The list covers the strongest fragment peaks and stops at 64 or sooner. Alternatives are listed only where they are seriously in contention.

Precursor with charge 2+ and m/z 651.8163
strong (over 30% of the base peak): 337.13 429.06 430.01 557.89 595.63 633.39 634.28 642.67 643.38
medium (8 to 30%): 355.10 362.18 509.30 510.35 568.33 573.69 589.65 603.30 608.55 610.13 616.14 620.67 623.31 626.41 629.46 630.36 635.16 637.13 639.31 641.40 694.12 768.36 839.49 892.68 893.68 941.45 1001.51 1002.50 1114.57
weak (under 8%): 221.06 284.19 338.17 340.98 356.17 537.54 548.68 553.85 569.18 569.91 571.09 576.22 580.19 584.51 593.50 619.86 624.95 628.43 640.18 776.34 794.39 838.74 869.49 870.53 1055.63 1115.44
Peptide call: STLM(+31.99)DTLFNTK (90%)
Mods: dioxidation on M4
Cleavages seen: 7 of 10
Observed mass: 1301.618 Da
Residues whose order the peaks leave open: M4-D5, T6-L7, T10-K11
Marked peaks: 284.19 is b3-H2O, 362.18 is y3, 509.30 is y4, 510.35 is y4 isotope, 557.89 is y9(2+), 580.19 is b5, 608.55 is y10(2+), 642.67 is precursor-H2O(2+), 776.34 is b7-H2O, 794.39 is b7, 941.45 is b8, 1001.51 is y8, 1002.50 is y8 isotope, 1055.63 is b9, 1114.57 is y9, 1115.44 is y9 isotope

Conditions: Sample conditions: organism: Homo sapiens; material: carotid artery tissue extracellular vesicles. Enzyme: trypsin. Instrument: Orbitrap Fusion Lumos; fragmentation: CID. Expect fragment mass errors of up to 0.5 m/z.